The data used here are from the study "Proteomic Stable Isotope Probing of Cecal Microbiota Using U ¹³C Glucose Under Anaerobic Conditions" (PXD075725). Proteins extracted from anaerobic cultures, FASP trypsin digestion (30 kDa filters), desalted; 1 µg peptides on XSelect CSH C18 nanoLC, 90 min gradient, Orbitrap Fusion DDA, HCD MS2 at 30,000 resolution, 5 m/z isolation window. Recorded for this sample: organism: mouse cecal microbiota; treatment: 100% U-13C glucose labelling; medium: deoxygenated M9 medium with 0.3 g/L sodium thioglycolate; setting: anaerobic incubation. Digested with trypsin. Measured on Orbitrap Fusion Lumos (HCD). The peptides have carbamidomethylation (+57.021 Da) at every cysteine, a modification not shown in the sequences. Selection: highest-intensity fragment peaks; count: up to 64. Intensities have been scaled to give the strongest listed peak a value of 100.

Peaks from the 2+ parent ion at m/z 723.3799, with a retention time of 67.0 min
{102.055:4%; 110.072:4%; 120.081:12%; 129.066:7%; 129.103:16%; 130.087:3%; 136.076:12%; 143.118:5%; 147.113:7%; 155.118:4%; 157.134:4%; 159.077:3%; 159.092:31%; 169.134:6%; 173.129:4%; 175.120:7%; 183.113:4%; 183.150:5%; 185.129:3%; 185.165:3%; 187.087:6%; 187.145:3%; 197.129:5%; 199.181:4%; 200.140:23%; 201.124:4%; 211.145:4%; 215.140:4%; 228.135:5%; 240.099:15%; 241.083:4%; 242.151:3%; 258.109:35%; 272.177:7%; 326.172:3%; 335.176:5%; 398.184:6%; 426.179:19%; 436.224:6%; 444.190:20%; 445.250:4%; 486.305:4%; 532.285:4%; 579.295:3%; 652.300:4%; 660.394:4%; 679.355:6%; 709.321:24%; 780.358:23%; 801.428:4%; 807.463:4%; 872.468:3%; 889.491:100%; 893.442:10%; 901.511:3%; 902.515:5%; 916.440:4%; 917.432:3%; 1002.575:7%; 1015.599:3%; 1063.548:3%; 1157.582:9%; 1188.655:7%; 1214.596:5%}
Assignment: EQWIPLFTAQGR - almost certain
Modifications: none; Formula: C67H100N18O18; Monoisotopic mass: 1444.7463 Da; Mass error: -0.7 ppm; Cleavages seen: 6 of 11; Measured neutral mass: 1444.745 Da
Ions assigned:
102.055 → a1
120.081 → F immonium
159.092 → W immonium
175.120 → y1
183.150 → int(IP-CO)
211.145 → int(IP)
240.099 → b2-H2O
241.083 → b2-NH3
258.109 → b2
426.179 → b3-H2O
444.190 → b3
445.250 → y8 2+
532.285 → y5
679.355 → y6
872.468 → y8-NH3
889.491 → y8
1002.575 → y9
1188.655 → y10